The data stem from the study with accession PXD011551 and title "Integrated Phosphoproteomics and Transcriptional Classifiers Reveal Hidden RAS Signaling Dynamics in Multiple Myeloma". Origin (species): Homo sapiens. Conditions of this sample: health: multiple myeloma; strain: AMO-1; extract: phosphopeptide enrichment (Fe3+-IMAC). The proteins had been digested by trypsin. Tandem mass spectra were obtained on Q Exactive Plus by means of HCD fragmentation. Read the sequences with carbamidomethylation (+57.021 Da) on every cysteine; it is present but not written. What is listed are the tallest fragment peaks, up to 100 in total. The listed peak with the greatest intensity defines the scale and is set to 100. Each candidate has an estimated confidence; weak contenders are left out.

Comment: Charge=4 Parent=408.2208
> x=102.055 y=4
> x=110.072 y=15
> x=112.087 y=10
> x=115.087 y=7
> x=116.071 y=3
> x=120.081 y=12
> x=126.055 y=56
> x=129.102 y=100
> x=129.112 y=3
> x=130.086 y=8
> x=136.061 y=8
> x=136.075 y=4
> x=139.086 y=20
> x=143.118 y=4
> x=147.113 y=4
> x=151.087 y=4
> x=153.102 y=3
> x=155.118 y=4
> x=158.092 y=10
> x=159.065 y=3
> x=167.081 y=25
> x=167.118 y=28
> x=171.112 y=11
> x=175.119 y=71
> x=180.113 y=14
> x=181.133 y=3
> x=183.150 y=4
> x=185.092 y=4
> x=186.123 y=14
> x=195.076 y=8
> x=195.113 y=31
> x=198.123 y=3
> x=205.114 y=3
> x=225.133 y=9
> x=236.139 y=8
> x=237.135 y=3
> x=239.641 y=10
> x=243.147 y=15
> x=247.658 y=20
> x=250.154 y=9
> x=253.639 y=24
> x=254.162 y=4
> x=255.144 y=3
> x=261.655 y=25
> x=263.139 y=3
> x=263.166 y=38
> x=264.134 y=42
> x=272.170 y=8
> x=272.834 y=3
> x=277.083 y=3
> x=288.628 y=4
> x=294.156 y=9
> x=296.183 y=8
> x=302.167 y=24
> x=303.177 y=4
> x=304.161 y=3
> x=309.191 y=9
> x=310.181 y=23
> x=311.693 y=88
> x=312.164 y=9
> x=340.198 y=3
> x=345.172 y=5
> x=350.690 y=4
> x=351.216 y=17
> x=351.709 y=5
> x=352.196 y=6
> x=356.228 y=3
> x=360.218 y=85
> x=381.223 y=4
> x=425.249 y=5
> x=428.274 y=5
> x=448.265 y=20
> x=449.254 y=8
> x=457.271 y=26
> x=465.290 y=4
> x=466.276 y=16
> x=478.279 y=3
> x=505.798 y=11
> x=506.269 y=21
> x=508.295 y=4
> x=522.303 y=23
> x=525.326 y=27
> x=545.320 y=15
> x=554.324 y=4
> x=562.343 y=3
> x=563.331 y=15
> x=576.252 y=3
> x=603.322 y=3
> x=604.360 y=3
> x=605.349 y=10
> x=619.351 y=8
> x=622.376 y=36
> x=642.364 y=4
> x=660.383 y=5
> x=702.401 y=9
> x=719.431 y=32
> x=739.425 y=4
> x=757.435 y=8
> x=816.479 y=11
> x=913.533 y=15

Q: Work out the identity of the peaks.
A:
* 175.119 = y1 +R
* 428.274 = y3 +PR
* 525.326 = y4 +P
* 263.166 = y4++
* 622.376 = y5 +P
* 311.693 = y5++
* 719.431 = y6 +P
* 360.218 = y6++
* 816.479 = y7 +P
* 272.834 = y7+++
* 913.533 = y8 +P
* 457.271 = y8++
* 505.798 = y9++ +P
* 554.324 = y10++ +P
* 506.269 = y14+++
* 171.112 = b2 +LG
* 356.228 = b4 +GK
* 158.092 = y1-NH3
* 508.295 = y4-NH3
* 605.349 = y5-NH3
* 303.177 = y5-NH3++
* 702.401 = y6-NH3
* 351.709 = y6-NH3++
* 153.102 = b2-H2O
* 425.249 = b5-H3PO4
* 522.303 = b6-H3PO4
* 261.655 = b6-H3PO4++
* 619.351 = b7-H3PO4
* 310.181 = b7-H3PO4++
* 143.118 = a2
* 167.118 = int PP-CO
* 186.123 = int GK
* 195.113 = int PP
* 243.147 = int GGK
* 254.162 = int PR
* 351.216 = int PPR
* 448.265 = int PPPR
* 545.320 = int PPPPR
* 112.087 = immonium R-NH3
* 129.112 = immonium R

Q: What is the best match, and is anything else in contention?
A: LGGKS[Phospho]PPPPPPPPRR
ID confidence: 0.99

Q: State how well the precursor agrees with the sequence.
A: The m/z should be 408.2211 in theory, so the error is -0.7 ppm.

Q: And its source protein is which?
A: Sickle tail protein homolog (KIAA1217, Q5T5P2), residues 1040 to 1054.

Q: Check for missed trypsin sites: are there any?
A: 2, after K4 and R14.